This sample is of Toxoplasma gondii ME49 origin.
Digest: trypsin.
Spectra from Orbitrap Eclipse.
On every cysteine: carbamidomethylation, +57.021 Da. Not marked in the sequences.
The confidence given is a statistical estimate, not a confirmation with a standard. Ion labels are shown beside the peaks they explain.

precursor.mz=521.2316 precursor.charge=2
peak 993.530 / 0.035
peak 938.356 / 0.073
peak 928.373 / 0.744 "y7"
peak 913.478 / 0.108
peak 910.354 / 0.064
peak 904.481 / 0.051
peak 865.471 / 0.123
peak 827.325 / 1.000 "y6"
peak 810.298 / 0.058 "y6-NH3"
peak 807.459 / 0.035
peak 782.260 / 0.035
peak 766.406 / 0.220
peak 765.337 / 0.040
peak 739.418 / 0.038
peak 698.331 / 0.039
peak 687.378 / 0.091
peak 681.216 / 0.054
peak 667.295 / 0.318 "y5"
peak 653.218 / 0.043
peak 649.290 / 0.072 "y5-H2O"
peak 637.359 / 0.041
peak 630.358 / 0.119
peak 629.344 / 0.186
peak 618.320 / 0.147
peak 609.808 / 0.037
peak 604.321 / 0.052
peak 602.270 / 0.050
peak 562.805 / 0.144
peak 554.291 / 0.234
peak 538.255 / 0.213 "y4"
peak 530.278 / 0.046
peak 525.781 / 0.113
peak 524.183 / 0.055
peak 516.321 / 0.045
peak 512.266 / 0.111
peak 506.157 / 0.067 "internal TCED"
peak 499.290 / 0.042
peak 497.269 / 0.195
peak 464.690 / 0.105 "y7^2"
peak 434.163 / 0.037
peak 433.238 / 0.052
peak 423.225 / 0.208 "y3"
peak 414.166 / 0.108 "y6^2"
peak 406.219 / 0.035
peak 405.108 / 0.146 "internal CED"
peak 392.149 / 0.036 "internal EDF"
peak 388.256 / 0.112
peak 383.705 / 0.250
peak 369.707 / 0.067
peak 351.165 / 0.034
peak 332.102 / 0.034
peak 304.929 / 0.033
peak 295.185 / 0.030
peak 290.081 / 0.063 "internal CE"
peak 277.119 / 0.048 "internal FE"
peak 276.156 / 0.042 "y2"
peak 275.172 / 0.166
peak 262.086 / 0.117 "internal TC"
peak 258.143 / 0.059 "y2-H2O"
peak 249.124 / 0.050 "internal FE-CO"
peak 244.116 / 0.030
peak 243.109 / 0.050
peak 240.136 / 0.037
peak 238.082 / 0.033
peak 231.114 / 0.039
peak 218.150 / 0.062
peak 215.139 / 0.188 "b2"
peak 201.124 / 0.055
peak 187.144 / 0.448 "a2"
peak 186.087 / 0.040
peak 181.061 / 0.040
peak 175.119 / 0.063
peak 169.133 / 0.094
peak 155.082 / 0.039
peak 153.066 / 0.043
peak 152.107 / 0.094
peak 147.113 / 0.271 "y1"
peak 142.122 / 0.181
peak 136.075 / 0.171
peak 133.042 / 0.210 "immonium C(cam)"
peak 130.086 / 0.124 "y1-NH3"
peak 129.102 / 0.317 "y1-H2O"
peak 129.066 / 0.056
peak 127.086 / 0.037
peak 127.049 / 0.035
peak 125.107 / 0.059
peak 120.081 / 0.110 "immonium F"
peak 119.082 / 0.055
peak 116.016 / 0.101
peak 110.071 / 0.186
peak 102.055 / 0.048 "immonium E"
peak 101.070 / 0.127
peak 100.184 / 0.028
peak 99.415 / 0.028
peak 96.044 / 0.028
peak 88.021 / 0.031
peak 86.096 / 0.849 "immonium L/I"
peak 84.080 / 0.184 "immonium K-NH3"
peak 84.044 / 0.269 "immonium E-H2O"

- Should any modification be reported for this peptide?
  No reportable modification.

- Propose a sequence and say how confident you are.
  {"LTCEDFEK": "very strong"}
Likely interfering peptide: MREIVHVQGGQCGNQIGAK/4 at m/z 521.26, with y2 218.15, y3 275.17, y4 388.26, b4 530.28, b5 629.34, y6 630.36, y7 687.38, b6 766.41, b7 865.47, b8 993.53